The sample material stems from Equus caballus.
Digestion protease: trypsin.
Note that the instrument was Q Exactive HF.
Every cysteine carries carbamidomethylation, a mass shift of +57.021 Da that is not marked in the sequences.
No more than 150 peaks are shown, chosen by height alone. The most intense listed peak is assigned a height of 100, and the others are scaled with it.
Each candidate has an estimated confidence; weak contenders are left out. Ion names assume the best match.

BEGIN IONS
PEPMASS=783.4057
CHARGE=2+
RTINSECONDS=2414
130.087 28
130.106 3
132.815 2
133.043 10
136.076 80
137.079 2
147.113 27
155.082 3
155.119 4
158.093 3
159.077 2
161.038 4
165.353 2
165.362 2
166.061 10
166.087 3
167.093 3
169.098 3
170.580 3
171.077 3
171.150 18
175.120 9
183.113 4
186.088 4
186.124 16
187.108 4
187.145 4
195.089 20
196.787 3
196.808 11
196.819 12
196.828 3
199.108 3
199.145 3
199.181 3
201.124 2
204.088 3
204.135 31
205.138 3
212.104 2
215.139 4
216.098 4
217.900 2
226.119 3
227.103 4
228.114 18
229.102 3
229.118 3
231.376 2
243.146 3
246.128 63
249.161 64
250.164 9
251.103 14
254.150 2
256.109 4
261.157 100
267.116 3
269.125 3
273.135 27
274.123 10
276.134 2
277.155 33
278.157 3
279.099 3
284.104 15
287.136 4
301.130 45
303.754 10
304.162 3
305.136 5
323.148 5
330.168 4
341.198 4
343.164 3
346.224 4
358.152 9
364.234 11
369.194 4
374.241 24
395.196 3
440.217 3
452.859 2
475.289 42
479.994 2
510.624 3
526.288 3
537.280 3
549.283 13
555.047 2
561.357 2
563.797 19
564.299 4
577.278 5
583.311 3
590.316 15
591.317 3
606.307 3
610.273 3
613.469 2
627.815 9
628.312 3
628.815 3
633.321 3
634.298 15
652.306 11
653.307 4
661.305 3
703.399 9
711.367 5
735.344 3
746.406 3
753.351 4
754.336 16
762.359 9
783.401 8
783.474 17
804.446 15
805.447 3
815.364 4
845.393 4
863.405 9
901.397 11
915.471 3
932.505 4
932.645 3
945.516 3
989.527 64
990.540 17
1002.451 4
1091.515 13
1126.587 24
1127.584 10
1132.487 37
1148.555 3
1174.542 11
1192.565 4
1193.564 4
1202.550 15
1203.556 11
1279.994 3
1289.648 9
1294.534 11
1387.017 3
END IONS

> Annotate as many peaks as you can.
m/z 130.087: y1-NH3
m/z 136.076: imm Y
m/z 137.079: imm Y isotope
m/z 147.113: y1
m/z 158.093: internal GQ-CO
m/z 167.093: internal HG-CO
m/z 186.088: internal GQ
m/z 186.124: y2-H2O
m/z 187.108: y2-NH3
m/z 187.145: internal TL-CO
m/z 195.089: internal HG
m/z 201.124: internal LD-CO
m/z 204.135: y2
m/z 205.138: y2 isotope
m/z 215.139: internal TL
m/z 229.118: internal LD
m/z 243.146: y3-H2O
m/z 249.161: a2
m/z 250.164: a2 isotope
m/z 261.157: y3
m/z 269.125: internal GQT-H2O
m/z 273.135: internal YH-CO
m/z 277.155: b2
m/z 278.157: b2 isotope
m/z 287.136: internal GQT
m/z 301.130: internal YH
m/z 323.148: internal HGQ
m/z 330.168: internal TLD
m/z 358.152: internal YHG
m/z 374.241: y4
m/z 440.217: b3
m/z 475.289: y5
m/z 549.283: a4
m/z 563.797: y11++
m/z 564.299: y11++ isotope
m/z 577.278: b4
m/z 590.316: y6
m/z 591.317: y6 isotope
m/z 606.307: a5
m/z 634.298: b5
m/z 703.399: y7
m/z 762.359: b6
m/z 783.401: precursor++
m/z 804.446: y8
m/z 805.447: y8 isotope
m/z 845.393: b7-H2O
m/z 863.405: b7
m/z 915.471: y9-NH3
m/z 932.505: y9
m/z 989.527: y10
m/z 990.540: y10 isotope
m/z 1091.515: b9
m/z 1126.587: y11
m/z 1127.584: y11 isotope
m/z 1192.565: b10
m/z 1193.564: b10 isotope
m/z 1289.648: y12

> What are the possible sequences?
YLYHGQTLDTLGGK, 99%

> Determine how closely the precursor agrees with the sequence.
Theoretical m/z = 783.4016, thus error = +5.3 ppm.

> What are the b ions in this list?
b2, b3, b4, b5, b6, b7, b9 and b10.